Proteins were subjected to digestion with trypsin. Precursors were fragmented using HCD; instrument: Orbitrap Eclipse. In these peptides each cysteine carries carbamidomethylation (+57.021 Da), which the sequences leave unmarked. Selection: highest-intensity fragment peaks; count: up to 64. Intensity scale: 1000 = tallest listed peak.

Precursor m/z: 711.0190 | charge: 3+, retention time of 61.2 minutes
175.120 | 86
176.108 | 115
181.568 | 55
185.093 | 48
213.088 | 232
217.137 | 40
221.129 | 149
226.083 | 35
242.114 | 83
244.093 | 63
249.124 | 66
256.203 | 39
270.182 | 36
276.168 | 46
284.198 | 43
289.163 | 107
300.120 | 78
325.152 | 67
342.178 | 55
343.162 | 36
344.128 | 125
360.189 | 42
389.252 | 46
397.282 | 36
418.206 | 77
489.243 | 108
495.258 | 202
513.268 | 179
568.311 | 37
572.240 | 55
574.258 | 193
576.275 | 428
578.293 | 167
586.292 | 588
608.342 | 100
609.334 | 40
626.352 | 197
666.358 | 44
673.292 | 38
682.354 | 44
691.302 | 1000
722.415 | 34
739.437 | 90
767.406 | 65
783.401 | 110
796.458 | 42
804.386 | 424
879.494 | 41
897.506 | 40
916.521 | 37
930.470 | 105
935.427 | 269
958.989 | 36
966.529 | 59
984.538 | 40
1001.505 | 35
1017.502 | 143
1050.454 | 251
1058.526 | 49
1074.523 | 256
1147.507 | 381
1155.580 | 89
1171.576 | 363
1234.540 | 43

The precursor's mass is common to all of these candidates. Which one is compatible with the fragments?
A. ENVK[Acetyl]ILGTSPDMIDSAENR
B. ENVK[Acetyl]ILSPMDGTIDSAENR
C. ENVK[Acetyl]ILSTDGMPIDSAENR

A.

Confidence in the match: 99%
Assignments:
175.120 → y1 +R
289.163 → y2 +N
418.206 → y3 +E
489.243 → y4 +A
576.275 → y5 +S
691.302 → y6 +D
804.386 → y7 +I
935.427 → y8 +M
1050.454 → y9 +D
1147.507 → y10 +P
574.258 → y10 2+
1234.540 → y11 +S
1001.505 → y18 2+
244.093 → b2 +EN
343.162 → b3 +V
513.268 → b4 +K[Acetyl]
626.352 → b5 +I
739.437 → b6 +L
796.458 → b7 +G
897.506 → b8 +T
984.538 → b9 +S
673.292 → y6-H2O
226.083 → b2-H2O
325.152 → b3-H2O
495.258 → b4-H2O
608.342 → b5-H2O
722.415 → b6-NH3
879.494 → b8-H2O
966.529 → b9-H2O
185.093 → int SP
213.088 → int PD
256.203 → int K[Acetyl]I-CO
270.182 → int VK[Acetyl]
284.198 → int K[Acetyl]I
300.120 → int SPD
344.128 → int PDM
397.282 → int K[Acetyl]IL
572.240 → int PDMID